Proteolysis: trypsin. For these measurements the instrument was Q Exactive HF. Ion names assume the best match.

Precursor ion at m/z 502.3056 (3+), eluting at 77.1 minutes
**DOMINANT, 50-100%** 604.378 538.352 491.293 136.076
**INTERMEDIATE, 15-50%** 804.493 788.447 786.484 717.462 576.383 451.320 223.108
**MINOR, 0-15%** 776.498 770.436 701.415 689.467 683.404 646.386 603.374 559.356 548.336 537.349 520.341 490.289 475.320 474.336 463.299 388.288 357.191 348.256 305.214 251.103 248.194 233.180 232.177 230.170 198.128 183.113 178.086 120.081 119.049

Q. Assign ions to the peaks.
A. y1 +K(tmtpro) at 451.32; y2 +S at 538.35; y3 +Y at 701.42; y4 +S at 788.45; b1 +(tmtpro)-W at 491.29; b2 +L at 604.38; b3 +I at 717.46; b4 +S at 804.49; y2-18 at 520.34; y3-18 at 683.40; y4-18 at 770.44; b4-18 at 786.48; a1 at 463.30; a2 at 576.38; a3 at 689.47; a4 at 776.50; int SY-28 at 223.11; int SY at 251.10; imm(Y) at 136.08; whole tag at 305.21

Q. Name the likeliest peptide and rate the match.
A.
  (tmtpro)-WLISYSK(tmtpro) (99%)

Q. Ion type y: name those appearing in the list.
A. y1, y2, y3 and y4.

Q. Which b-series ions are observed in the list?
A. b1, b2, b3 and b4.

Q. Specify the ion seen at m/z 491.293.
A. The peak at m/z 491.293 is b1: the first residue (W), charge 1+.